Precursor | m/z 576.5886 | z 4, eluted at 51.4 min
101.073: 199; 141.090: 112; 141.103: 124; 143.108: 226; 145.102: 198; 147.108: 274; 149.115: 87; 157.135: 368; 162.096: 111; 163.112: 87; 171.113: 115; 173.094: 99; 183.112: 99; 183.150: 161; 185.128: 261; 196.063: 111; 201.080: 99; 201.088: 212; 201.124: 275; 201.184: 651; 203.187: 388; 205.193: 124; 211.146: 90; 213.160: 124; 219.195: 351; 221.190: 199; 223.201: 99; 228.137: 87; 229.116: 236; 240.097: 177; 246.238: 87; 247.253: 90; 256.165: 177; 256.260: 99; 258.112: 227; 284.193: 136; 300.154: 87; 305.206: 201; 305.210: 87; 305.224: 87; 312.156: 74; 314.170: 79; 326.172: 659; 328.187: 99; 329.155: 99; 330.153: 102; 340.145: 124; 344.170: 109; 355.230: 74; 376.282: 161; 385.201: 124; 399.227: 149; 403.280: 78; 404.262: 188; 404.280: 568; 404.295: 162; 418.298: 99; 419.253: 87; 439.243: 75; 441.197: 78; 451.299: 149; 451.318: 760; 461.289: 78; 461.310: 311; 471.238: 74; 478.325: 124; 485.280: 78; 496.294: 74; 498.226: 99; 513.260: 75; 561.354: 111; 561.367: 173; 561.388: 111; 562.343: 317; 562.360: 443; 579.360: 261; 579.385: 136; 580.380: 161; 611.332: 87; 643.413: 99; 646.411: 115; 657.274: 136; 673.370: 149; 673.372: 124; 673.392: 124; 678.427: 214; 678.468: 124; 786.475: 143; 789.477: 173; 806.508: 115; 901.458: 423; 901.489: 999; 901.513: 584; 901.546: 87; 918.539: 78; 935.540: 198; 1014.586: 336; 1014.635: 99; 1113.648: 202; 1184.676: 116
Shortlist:
1) [+304.2054]-VGDPLDLVALAEQVQK[+304.2054] | 0.99
Mods: an iTRAQ 8-plex tag on the N-terminus and an iTRAQ 8-plex tag on K16
Elemental formula: C89[13C]14H175N25[15N]2O31
Theoretical neutral mass: 2302.3358 Da
Error: -4.5 ppm
Backbone bonds with an ion: 12 of 15
Neutral mass: 2302.325 Da
Residues the ladder does not order: D3-P4, L10-A11, Q13-V14
Interpreted peaks:
451.318: y1
579.385: y2
806.508: y4
935.540: y5
404.280: b1
461.310: b2
673.392: b4
786.475: b5
901.489: b6
1014.586: b7
1113.648: b8
1184.676: b9
561.367: y2-H2O
562.343: y2-NH3
789.477: y4-NH3
376.282: a1
256.165: int. ALA
314.170: int. LAE
326.172: int. DPL
328.187: int. DLV
399.227: int. DLVA
441.197: int. DPLD
101.073: immonium Q

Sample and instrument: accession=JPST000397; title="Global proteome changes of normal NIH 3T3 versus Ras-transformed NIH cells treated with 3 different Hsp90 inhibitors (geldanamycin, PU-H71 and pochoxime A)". Sample from Mus musculus. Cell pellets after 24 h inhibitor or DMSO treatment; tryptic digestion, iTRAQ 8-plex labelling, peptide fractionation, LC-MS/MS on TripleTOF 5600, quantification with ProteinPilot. Sample conditions: material: cultured fibroblast cells; time: 24 h treatment; medium: DMEM with 10% fetal bovine serum; mixed in run: normal NIH-3T3 and Ras-transformed NIH-3T3 cells treated with vehicle (DMSO), geldanamycin, PU-H71 or pochoxime A. Enzyme used for proteolysis: trypsin. The mass spectrometer used for acquisition was TripleTOF 5600.